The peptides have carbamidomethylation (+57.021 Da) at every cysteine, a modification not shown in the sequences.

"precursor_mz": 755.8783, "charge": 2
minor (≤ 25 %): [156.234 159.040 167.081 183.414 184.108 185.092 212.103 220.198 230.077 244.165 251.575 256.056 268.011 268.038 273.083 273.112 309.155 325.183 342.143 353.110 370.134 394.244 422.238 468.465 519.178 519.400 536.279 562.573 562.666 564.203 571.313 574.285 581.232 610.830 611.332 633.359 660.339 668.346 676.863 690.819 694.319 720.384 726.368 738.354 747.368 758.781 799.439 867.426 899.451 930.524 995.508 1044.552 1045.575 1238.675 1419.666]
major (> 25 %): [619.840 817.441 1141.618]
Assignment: [+43.0058]-DNPPNIPSSSSKPK
How sure: very high, 99%
Modified residues: carbamylation on the N-terminus; Formula: C63H103N19O24; Mass error: -0.2 ppm; Cleavages seen: 9 of 13; Protein: Mitochondrial inner membrane protein OXA1L (OXA1L, Q15070); Protein positions: 412-425; Organism: Homo sapiens; Neutral mass: 1509.742 Da; Residues the ladder does not order: S9-K12, P13-K14
Fragment matches:
y2: 244.165
y6: 633.359
y7: 720.384
y8: 817.441
y9: 930.524
y10: 1044.552
y11: 1141.618
y11 2+: 571.313
y12: 1238.675
y12 2+: 619.840
y13 2+: 676.863
b1: 159.040
b2: 273.083
b3: 370.134
b5: 581.232
b6: 694.319
y8-H2O: 799.439
y12-H2O 2+: 610.830
y12-NH3 2+: 611.332
y13-NH3 2+: 668.346
b2-NH3: 256.056
b3-NH3: 353.110
b5-NH3: 564.203
a3: 342.143
prec-NH3 2+: 747.368
int. PS-H2O: 167.081
int. NP-CO: 184.108
int. PS: 185.092
int. NP: 212.103
int. NPP: 309.155
int. PPNI: 422.238
int. PSSSSK: 574.285

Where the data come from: The sample is from Homo sapiens. Experimental condition: strain: NB4; material: cells; medium: RPMI-1640; method: label-free nanoLC-MS/MS, Q Exactive, Top10 HCD. Protease: trypsin. Fragmentation method: HCD.